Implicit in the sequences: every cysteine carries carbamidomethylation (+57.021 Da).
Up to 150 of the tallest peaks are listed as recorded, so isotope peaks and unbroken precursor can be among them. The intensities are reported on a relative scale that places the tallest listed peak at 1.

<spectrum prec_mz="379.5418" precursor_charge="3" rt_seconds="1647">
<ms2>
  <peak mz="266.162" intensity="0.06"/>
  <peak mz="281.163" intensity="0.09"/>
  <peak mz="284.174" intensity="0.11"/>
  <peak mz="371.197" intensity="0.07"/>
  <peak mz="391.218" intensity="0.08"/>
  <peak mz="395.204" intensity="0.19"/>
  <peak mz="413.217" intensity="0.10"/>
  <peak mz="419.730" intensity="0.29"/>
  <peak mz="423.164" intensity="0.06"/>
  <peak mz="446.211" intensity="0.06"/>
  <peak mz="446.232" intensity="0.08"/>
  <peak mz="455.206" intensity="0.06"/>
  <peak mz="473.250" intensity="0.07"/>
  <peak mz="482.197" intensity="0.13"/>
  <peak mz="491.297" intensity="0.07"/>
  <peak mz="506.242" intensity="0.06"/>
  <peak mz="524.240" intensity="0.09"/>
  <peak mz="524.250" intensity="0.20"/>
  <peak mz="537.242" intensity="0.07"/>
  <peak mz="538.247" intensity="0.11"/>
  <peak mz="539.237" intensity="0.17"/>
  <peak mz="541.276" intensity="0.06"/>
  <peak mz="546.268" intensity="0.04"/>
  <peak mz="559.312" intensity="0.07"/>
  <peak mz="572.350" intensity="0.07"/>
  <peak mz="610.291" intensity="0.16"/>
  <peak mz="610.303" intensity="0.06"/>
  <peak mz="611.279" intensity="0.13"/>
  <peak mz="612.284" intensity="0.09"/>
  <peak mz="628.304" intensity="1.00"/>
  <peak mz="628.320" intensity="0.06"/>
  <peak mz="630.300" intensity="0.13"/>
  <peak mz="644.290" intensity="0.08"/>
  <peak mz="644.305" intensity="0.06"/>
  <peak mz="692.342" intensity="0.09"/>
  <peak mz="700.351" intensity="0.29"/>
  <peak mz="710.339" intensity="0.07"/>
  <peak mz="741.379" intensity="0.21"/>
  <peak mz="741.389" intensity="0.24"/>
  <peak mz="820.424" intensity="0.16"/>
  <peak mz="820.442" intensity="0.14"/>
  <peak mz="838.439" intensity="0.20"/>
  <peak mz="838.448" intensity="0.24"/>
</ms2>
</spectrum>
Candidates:
* QAVPLSQEHK (0.99)
PTMs: none | Precursor error: +4.4 ppm | Matched intensity: 59% | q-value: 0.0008
Annotation:
  266.162 y2-H2O
  281.163 b3-H2O
  284.174 y2
  371.197 y6++
  395.204 y3-H2O
  413.217 y3
  419.730 y7++
  482.197 int. SQEH
  491.297 b5-H2O
  524.250 y4-NH3
  541.276 y4
  610.291 y5-H2O
  611.279 y5-NH3
  612.284 y5-NH3 isotope
  628.304 y5
  692.342 int. PLSQEH
  741.389 y6
  820.424 y7-H2O
  838.439 y7

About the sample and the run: Digestion protease: trypsin. Run on timsTOF HT.